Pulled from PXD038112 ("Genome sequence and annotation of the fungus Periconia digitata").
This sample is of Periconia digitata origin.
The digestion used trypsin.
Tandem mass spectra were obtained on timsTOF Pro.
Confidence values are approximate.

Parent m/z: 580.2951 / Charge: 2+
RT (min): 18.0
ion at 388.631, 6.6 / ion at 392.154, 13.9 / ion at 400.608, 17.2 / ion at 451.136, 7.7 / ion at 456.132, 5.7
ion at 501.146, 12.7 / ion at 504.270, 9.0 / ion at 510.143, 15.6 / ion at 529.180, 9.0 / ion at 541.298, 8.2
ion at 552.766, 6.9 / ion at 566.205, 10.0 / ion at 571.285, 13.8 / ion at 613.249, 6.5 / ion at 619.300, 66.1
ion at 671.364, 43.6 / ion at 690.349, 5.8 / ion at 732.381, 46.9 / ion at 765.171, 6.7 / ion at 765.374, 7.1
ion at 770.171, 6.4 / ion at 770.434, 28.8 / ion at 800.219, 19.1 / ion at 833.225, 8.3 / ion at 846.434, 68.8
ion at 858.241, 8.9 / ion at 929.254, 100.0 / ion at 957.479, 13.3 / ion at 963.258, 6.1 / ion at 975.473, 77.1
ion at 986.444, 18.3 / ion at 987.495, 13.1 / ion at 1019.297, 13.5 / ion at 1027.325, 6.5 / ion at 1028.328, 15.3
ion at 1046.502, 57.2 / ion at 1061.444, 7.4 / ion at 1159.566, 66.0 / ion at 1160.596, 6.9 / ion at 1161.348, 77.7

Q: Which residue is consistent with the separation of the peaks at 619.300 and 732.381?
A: Observed difference: 113.081. Matching residue: leucine or isoleucine (L/I). Residue mass: 113.084.

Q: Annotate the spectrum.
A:
504.270	y4
619.300	y5 +D
732.381	y6 +I
846.434	y7 +N
975.473	y8 +E
1046.502	y9 +A
541.298	b5
957.479	y8-H2O
571.285	parent-H2O++

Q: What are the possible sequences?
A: IAENIDEVTR - 0.99